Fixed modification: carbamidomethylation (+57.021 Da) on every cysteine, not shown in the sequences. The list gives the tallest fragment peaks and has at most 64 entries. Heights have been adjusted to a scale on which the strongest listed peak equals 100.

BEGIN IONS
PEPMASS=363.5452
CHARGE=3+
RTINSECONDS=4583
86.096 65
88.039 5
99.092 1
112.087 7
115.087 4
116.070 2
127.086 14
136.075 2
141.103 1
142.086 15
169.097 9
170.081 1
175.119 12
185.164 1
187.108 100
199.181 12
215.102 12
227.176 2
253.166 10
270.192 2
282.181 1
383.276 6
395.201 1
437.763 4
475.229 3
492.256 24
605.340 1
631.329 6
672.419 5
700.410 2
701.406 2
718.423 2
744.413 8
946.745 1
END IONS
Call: DVILRPGYR
Est. probability: 98%
Calculated monoisotopic mass: 1087.6138 Da | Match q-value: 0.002
Annotation: 175.119 = y1; 395.201 = y3; 492.256 = y4; 437.763 = y7++; 215.102 = b2; 475.229 = y4-NH3; 631.329 = y5-NH3; 744.413 = y6-NH3; 88.039 = a1; 187.108 = a2; 199.181 = internal IL-CO; 227.176 = internal IL; 270.192 = internal LR; 383.276 = internal ILR; 86.096 = L/I immonium; 112.087 = R-NH3 immonium; 136.075 = Y immonium

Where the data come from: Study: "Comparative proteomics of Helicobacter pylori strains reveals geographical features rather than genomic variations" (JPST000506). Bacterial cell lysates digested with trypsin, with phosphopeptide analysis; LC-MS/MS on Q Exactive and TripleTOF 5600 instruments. Sample details: organism: Helicobacter pylori. Protease: trypsin.